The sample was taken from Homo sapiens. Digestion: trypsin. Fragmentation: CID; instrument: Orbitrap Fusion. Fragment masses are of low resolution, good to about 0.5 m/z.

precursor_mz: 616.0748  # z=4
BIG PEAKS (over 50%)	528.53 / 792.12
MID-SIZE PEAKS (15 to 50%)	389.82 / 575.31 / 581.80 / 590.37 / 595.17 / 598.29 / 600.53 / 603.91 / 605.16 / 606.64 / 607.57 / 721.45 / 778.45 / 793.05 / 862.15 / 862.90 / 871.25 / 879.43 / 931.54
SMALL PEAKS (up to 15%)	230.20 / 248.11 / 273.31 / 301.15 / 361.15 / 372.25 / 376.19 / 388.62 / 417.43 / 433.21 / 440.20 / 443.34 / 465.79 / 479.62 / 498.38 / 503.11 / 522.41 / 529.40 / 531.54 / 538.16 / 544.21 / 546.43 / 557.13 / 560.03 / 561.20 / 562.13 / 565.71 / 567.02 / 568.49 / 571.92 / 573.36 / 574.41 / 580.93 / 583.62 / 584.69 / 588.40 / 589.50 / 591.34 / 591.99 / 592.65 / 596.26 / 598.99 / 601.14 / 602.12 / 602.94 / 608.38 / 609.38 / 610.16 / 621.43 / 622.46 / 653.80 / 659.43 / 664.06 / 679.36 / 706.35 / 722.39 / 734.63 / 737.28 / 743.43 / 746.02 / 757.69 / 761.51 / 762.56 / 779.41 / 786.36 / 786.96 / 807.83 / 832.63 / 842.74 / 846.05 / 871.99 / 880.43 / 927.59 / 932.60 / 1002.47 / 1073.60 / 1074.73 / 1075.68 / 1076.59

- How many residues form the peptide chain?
  20 residues.

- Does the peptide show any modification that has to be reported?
  Yes. To be listed: a TMT 6/10/11-plex tag on the N-terminus.

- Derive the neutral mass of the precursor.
  2460.270 Da, found by subtracting 1.00728 from the m/z and multiplying the difference by 4.

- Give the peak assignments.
  621.43: y5+
679.36: y11++
743.43: y12++ +Q
792.12: y13++ +P
528.53: y13+++
871.25: y15++ +GT
301.15: b1+ +(tmt)-A
372.25: b2+ +A
443.34: b3+ +A
590.37: b4+ +F
721.45: b5+ +M
778.45: b6+ +G
879.43: b7+ +T
273.31: a1+
591.34: b4+ isotope
722.39: b5+ isotope
779.41: b6+ isotope
880.43: b7+ isotope

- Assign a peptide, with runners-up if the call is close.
  (tmt)-AAAFMGTPQNQTHQQPHVLR
ID confidence: 0.99
Could also be: -